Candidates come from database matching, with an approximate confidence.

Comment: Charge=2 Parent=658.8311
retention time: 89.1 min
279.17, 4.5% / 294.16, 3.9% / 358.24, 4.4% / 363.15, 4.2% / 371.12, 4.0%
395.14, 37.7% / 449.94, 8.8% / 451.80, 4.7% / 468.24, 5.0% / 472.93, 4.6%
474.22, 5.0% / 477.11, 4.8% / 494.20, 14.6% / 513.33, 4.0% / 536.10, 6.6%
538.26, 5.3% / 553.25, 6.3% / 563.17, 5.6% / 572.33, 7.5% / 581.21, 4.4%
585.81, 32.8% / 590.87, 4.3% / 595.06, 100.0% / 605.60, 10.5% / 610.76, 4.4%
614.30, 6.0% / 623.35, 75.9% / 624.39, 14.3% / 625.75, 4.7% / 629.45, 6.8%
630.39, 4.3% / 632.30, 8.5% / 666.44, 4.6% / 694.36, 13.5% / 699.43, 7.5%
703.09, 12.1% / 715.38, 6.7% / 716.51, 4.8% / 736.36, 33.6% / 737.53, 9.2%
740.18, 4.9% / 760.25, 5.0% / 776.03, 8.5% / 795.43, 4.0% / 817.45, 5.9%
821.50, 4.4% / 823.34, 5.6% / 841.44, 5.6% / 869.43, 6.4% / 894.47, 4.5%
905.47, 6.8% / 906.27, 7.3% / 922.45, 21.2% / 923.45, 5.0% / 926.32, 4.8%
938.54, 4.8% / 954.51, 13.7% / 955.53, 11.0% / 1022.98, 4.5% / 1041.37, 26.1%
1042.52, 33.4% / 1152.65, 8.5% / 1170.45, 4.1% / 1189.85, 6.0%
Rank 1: AGFSW(diox)IEVTFK
Confidence in the match: 90%
Modified residues: dioxidation on W5
Chemical formula: C63H89N13O18
Intensity explained: 60%
Bonds covered: 8 of 10
Protein match: Inter-alpha-trypsin inhibitor heavy chain H4 (ITIH4, Q14624)
Neutral mass: 1315.648 Da
Residues whose order the peaks leave open: A1-G2, F10-K11
What each peak is: 294.16 (y2) | 363.15 (b4) | 395.14 (y3) | 494.20 (y4) | 553.25 (a5) | 563.17 (b5-H2O) | 581.21 (b5) | 585.81 (y9-H2O²⁺) | 595.06 (y9²⁺) | 623.35 (y5) | 624.39 (y5 13C) | 694.36 (b6) | 736.36 (y6) | 737.53 (y6 13C) | 823.34 (b7) | 922.45 (b8) | 923.45 (b8 13C) | 954.51 (y7) | 1041.37 (y8) | 1152.65 (b10-H2O)

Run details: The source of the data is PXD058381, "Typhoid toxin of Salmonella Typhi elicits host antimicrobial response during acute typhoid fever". organism=Homo sapiens. Sample details: material: blood plasma, immunodepleted of 14 abundant proteins. Peptides were generated by digestion with trypsin. Instrument = LTQ Orbitrap Elite; fragmentation = CID. Fragments were measured at unit resolution, so match them within 0.5 m/z.